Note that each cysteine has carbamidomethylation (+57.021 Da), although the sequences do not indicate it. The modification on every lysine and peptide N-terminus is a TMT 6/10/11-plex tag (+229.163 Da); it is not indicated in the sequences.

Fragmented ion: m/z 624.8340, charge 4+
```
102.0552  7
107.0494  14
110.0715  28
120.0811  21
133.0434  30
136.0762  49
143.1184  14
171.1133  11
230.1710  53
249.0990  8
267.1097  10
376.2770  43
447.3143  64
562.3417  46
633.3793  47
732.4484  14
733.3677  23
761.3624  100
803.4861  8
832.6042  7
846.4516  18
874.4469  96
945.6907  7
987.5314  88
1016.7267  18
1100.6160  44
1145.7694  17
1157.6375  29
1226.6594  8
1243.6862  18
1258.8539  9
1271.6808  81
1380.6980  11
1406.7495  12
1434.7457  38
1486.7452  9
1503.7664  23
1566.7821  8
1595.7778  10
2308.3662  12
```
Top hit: AYCHILLGNYCVAVADAK
Probability: 99%
Molecular formula: C106[13C]8H180N26[15N]2O30S2
Theoretical neutral mass: 2495.3071 Da
Precursor error: -0.1 ppm
Cleavages seen: 13 of 17
Order not shown by the fragments: A1-H4, C11-V12
Identified fragments: b4 (761.3624), b5 (874.4469), b6 (987.5314), b9 (1271.6808), y2 (447.3143), intact tag (230.1710), imm(Y) (136.0762), y4 (633.3793), y3 (562.3417), b7 (1100.6160), y1 (376.2770), b10 (1434.7457), imm(C(cam)) (133.0434), b8 (1157.6375), imm(H) (110.0715), a4 (733.3677), a9 (1243.6862), a5 (846.4516), y5 (732.4484), internal LG-CO (143.1184), a10 (1406.7495), internal LG (171.1133), y6 (803.4861)

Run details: Species sampled: Homo sapiens. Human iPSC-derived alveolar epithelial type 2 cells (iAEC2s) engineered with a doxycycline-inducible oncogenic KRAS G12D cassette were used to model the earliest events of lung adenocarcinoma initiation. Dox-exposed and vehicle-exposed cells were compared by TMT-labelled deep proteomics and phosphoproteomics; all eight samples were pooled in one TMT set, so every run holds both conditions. Conditions of this sample: strain: iPSC line with NKX2-1 GFP and SFTPC tdTomato reporters; material: iPSC-derived alveolar epithelial type 2 cells; genotype: doxycycline-inducible KRAS G12D in AAVS1; extract: whole proteome; tmt mix: doxycycline vs vehicle. Digested with trypsin. The instrument in this experiment was Q Exactive HF-X. The peak lists were processed by MaxQuant, which moves fragments of known charge to their 1+ m/z.